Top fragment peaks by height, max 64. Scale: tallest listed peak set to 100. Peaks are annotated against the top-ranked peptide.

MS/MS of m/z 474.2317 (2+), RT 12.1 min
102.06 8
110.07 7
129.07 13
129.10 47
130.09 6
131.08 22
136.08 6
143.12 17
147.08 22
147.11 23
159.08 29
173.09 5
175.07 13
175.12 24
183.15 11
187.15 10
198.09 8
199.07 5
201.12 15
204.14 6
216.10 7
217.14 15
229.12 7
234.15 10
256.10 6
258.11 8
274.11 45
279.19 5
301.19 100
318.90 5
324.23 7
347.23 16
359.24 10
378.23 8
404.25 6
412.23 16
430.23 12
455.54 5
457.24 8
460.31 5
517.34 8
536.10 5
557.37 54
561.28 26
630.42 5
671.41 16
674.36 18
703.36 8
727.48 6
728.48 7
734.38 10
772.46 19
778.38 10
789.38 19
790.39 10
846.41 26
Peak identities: 147.11 = y1+, 204.14 = y2+, 301.19 = y3+, 430.23 = y4+, 561.28 = y5+, 674.36 = y6+, 789.38 = y7+, 846.41 = y8+, 159.08 = b2+, 274.11 = b3+, 129.10 = y1-H2O+, 130.09 = y1-NH3+, 412.23 = y4-H2O+, 256.10 = b3-H2O+, 131.08 = a2+, 201.12 = int(DI-CO), 229.12 = int(DI), 102.06 = imm E
Putative peptide: TGDIMEPGK
Probability: 0.99
Also possible: n/a
Mods: none | Intensity explained: 51% | Backbone bonds with an ion: 8 of 8 | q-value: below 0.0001 | Protein: 3-isopropylmalate dehydrogenase (leuB, A0A4P6HS71) | Measured neutral mass: 946.449 Da | Stretches of unproven order: none

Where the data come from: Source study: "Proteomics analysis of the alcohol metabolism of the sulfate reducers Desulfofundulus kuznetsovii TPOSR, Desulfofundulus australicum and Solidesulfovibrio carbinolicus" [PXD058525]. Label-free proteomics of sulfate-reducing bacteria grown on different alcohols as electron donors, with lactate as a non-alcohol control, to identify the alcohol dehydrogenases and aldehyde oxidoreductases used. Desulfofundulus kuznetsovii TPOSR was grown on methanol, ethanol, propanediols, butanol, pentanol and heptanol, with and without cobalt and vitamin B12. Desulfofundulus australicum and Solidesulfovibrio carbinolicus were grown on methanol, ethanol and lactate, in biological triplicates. Protein cleavage by trypsin. How were the spectra acquired? On Orbitrap Exploris 480, using HCD.